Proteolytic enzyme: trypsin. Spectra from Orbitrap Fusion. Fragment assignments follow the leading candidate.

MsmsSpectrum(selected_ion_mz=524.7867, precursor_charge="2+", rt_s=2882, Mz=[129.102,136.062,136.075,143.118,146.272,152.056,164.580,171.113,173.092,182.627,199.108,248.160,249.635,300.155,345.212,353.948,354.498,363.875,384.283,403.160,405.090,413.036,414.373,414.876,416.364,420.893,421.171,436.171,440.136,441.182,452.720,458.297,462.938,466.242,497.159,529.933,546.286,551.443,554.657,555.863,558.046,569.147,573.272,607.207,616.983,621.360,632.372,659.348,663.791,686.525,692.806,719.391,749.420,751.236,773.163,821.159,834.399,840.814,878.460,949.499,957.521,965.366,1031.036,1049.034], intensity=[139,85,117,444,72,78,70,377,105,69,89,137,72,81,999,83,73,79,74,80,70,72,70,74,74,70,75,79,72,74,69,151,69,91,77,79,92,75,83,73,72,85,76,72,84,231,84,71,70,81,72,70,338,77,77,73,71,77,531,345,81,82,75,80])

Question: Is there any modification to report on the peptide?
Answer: The answer is no.

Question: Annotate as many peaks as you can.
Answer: 129.102 (y1-18) | 136.075 (imm(Y)) | 143.118 (a2) | 171.113 (b2) | 199.108 (internal-PT) | 248.160 (y2) | 300.155 (b3) | 345.212 (y3) | 403.160 (internal-EQY-18) | 421.171 (internal-EQY) | 458.297 (y4) | 466.242 (y8-18(2+)) | 573.272 (b5-18) | 621.360 (y5) | 749.420 (y6) | 878.460 (y7) | 949.499 (y8)

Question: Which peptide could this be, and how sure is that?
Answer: VAEQYLPTK [0.99]

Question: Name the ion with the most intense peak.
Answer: m/z 345.212 is identified as y3, representing the last 3 residues (PTK), charge 1+.

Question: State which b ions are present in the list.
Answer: b2 and b3.

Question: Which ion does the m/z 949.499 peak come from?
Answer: The ion y8 gives the peak at m/z 949.499; it corresponds to the last 8 residues (AEQYLPTK), charge 1+.